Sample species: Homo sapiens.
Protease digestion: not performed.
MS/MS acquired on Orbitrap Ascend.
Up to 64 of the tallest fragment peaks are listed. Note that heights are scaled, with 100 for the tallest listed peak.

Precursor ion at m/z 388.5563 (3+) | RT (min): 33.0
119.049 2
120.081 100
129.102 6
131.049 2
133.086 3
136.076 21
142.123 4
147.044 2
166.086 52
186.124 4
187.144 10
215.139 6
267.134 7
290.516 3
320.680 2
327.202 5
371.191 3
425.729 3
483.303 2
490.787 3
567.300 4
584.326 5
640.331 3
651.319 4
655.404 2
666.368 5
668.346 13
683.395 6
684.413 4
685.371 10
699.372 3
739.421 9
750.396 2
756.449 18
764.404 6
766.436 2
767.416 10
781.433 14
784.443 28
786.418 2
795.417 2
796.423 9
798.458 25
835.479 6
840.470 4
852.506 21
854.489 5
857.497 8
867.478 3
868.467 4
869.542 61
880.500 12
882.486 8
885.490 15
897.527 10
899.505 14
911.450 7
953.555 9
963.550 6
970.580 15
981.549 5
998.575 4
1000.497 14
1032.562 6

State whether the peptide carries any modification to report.
No, none.

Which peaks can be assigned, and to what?
y1 166.086; y2 267.134; b2 215.139; b6 684.413; b7 798.458; b8 897.527; b9 998.575; y9-H2O 1032.562; b7-NH3 781.433; b8-NH3 880.500; b9-NH3 981.549; b9-H2O++ 490.787; a2 187.144; a9 970.580; immonium F 120.081

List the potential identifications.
{"ITKRGQNVTF": "very strong, 99%"}

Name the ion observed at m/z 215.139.
It is b2 at m/z 215.139: the first 2 residues (IT), charge 1+.